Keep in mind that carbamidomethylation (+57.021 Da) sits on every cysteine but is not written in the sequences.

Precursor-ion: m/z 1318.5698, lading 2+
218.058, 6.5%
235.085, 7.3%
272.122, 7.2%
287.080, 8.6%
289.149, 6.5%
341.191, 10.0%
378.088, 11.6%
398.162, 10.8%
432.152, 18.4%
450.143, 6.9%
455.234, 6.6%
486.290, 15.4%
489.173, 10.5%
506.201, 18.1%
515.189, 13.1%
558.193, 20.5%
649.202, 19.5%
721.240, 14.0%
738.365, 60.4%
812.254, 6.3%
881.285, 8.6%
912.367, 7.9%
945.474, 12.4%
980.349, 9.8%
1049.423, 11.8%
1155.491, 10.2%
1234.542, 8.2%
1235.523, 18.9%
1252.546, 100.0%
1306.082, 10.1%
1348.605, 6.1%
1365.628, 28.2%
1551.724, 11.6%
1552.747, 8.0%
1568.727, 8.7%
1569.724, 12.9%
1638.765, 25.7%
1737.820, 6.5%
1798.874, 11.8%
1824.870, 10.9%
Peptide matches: {"(carb)-DLCGCYSVSSVLPGCAEPWNHGK": "90%"}
Theoretical neutral mass: 2635.1254 Da
Taxon: Homo sapiens
Order taken from the database: D1-L2, S10-V11, G14-E17, P18-W19, H21-K23
Marked peaks:
- y3, 341.191
- y4, 455.234
- y6, 738.365
- y10, 1155.491
- y11, 1252.546
- y12, 1365.628
- y14, 1551.724
- y15, 1638.765
- y16, 1737.820
- y17, 1824.870
- b2, 272.122
- b3, 432.152
- b4, 489.173
- b5, 649.202
- y11-H2O, 1234.542
- y11-NH3, 1235.523
- y12-NH3, 1348.605
- b7-H2O, 881.285
- b8-H2O, 980.349
- int CG, 218.058
- int CGC, 378.088
- int PGCAE, 515.189

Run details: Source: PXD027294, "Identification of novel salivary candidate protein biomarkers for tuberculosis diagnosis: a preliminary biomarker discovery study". The sample originates from Homo sapiens. The sample: material: saliva. Cleavage enzyme: trypsin. Spectra were acquired by HCD fragmentation; the instrument was Q Exactive.